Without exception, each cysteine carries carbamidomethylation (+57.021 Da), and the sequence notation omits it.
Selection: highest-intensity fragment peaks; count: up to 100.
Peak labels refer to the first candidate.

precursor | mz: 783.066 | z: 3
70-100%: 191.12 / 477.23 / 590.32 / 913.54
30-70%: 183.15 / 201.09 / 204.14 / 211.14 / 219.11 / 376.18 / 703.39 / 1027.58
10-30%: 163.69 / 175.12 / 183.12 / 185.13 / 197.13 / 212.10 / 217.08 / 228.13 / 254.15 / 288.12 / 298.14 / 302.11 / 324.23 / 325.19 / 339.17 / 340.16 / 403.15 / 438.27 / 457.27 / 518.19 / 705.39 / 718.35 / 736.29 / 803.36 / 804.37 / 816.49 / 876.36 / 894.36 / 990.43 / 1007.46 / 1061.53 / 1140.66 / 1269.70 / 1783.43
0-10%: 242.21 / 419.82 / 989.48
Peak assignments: 204.14 y2 | 376.18 y4 | 477.23 y5 | 590.32 y6 | 703.39 y7 | 816.49 y8 | 913.54 y9 | 457.27 y9++ | 1027.58 y10 | 1140.66 y11 | 1269.70 y12 | 219.11 b2 | 736.29 b6 | 894.36 b8 | 1007.46 b9 | 876.36 b8-H2O | 191.12 a2 | 183.15 int PL-CO | 185.13 int LA | 201.09 int AE | 211.14 int PL | 212.10 int NP | 217.08 int DT | 228.13 int IN | 288.12 int TDA | 302.11 int WD | 324.23 int PLI | 325.19 int INP | 438.27 int INPL | 518.19 int WDTD
Peptide matches:
  AFWDTDASLAEINPLILTGDGK (confident, 99%)
Modified residues: none
Formula: C106H163N25O35
Intensity explained: 80%
Bonds covered: 14 of 21
From protein: Succinate--CoA ligase [ADP-forming] subunit beta (sucC, Q1LR71)
Measured neutral mass: 2346.176 Da
Residues whose order the peaks leave open: A1-F2, W3-D6, A7-S8, G19-D20, G21-K22

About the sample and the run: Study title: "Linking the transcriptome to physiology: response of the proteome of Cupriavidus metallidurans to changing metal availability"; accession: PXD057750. Organism of origin: Cupriavidus metallidurans CH34. Cupriavidus metallidurans CH34 and its plasmid-free derivative AE104 were challenged with a toxic metal mix or starved of metals with EDTA and compared with untreated controls. Label-free bottom-up proteomics measured the proteome changes after 3 hours (1.5 cell duplications), in soluble and membrane fractions. Conditions of this sample: medium: Tris-buffered mineral salt medium with sodium gluconate. The proteins underwent trypsin digestion. Spectra were recorded on Orbitrap Exploris 480 using HCD fragmentation.